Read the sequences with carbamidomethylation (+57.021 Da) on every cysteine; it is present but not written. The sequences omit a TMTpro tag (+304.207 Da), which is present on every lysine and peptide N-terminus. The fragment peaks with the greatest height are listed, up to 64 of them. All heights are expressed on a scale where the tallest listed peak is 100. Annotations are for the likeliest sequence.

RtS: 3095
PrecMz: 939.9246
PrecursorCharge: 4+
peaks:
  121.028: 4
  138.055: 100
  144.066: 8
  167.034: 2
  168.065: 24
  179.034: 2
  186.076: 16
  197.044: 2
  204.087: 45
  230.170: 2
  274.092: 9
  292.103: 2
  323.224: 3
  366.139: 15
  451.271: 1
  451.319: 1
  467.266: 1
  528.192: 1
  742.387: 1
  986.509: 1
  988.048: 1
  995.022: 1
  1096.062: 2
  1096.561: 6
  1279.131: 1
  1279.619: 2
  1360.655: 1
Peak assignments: none
ID: unknown
Neutral mass: 3755.669 Da

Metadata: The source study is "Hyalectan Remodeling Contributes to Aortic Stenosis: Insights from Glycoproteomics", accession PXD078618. The sample originates from Homo sapiens. The sample: material: aortic valve leaflet; extract: guanidine HCl extract, glycopeptide enriched (HILIC-Z); multiplexed groups: control valve, noncalcified and calcified regions of diseased valve, pooled reference. The proteins had been digested by trypsin. Spectra from Orbitrap Ascend, fragmentation method HCD.